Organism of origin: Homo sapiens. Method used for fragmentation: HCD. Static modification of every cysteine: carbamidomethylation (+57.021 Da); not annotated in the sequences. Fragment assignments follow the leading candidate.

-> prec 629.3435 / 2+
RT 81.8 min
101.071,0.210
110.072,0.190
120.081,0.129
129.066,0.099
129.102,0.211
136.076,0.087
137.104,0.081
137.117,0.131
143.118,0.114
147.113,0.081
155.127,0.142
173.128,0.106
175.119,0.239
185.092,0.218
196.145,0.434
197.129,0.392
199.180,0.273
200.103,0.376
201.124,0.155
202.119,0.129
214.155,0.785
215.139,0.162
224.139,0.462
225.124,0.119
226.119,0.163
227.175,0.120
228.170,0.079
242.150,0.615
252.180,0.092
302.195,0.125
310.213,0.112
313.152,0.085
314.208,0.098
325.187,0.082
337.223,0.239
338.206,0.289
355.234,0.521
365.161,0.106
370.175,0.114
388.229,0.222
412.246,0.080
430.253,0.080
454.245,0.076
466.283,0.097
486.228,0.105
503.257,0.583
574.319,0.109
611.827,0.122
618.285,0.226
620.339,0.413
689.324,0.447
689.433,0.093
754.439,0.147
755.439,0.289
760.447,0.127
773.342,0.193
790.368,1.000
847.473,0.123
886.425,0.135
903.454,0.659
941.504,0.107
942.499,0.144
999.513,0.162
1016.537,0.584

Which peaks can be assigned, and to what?
101.071 a1; 197.129 LT-H2O internal; 199.180 LL-CO internal; 214.155 a2; 215.139 LT internal; 224.139 b2-H2O; 225.124 b2-NH3; 227.175 LL internal; 242.150 b2; 337.223 b3-H2O; 338.206 b3-NH3; 355.234 b3; 388.229 y3; 486.228 y4-NH3; 503.257 y4; 618.285 y5; 620.339 prec-H2O^2+; 689.324 y6; 773.342 y7-NH3; 790.368 y7; 886.425 y8-NH3; 903.454 y8; 999.513 y9-NH3; 1016.537 y9

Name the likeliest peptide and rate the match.
QLLLTADDRVN
Probability correct: 99%
Other candidates: none

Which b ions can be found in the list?
b2 and b3.

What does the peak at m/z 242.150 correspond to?
The peak at m/z 242.150 is b2: the first 2 residues (QL), charge 1+.

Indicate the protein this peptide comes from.
Fructose-bisphosphate aldolase A (ALDOA, P04075), residues 61 to 71.

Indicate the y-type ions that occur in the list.
y3, y4, y5, y6, y7, y8 and y9.